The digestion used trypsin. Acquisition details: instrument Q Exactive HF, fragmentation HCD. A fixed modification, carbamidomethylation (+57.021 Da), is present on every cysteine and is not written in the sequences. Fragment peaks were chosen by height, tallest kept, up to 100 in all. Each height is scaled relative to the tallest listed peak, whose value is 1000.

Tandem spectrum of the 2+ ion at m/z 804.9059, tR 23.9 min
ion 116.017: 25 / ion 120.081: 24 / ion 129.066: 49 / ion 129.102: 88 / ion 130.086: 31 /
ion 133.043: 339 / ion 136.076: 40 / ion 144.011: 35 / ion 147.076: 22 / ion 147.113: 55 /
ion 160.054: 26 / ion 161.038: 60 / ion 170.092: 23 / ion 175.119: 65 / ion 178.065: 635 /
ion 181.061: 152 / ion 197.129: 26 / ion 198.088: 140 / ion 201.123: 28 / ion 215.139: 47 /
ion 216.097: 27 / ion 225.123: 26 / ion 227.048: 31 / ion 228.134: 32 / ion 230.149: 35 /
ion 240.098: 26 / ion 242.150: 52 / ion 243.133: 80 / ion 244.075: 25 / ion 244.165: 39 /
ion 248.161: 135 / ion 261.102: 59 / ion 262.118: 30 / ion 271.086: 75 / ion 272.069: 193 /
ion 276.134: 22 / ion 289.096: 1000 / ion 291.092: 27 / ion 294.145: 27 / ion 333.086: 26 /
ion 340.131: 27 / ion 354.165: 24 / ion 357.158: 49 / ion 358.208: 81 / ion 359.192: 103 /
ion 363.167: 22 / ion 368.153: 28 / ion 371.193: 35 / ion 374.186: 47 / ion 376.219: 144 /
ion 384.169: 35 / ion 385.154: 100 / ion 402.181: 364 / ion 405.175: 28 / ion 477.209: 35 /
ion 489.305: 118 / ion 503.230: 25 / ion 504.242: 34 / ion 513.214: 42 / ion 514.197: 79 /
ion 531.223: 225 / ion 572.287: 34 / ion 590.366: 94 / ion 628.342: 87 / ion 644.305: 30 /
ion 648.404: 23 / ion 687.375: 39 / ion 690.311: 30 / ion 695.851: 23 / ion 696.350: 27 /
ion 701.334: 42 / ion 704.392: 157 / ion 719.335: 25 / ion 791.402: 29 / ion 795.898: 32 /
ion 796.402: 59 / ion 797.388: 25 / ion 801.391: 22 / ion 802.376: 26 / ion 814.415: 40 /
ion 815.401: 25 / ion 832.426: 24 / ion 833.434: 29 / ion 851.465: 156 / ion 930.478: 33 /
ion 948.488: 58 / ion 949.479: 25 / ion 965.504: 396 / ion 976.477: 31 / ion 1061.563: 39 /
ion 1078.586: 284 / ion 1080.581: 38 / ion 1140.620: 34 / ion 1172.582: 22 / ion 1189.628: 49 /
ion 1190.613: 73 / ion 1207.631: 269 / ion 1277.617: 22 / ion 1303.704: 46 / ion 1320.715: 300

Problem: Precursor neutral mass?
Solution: 1607.797 Da, from (m/z − 1.00728) × 2.

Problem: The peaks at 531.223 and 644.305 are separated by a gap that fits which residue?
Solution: For a gap of 113.082, the match is leucine or isoleucine (L/I), with residue mass 113.084.

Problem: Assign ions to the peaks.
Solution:
  147.113 y1 +K
  248.161 y2 +T
  376.219 y3 +Q
  489.305 y4 +L
  704.392 y6 +NT
  851.465 y7 +F
  965.504 y8 +N
  1078.586 y9 +I
  1207.631 y10 +E
  1320.715 y11 +L
  289.096 b2 +CQ
  402.181 b3 +L
  531.223 b4 +E
  644.305 b5 +I
  129.102 y1-H2O
  130.086 y1-NH3
  230.149 y2-H2O
  358.208 y3-H2O
  359.192 y3-NH3
  1061.563 y9-NH3
  1189.628 y10-H2O
  1190.613 y10-NH3
  271.086 b2-H2O
  272.069 b2-NH3
  384.169 b3-H2O
  385.154 b3-NH3
  513.214 b4-H2O
  514.197 b4-NH3
  133.043 a1
  261.102 a2
  374.186 a3
  503.230 a4
  795.898 precursor-H2O++
  197.129 int(TL-H2O)
  198.088 int(NT-H2O)
  215.139 int(TL)
  216.097 int(NT)
  225.123 int(LE-H2O)
  228.134 int(IN)
  242.150 int(QL)
  243.133 int(LE)
  262.118 int(NF)
  363.167 int(FNT)
  371.193 int(QLE)
  477.209 int(NFNT)
  504.242 int(EINF)
  120.081 imm F
  796.402 precursor-H2O++ 13C

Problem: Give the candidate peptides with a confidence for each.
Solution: CQLEINFNTLQTK, 0.99

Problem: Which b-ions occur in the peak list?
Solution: b2, b3, b4 and b5.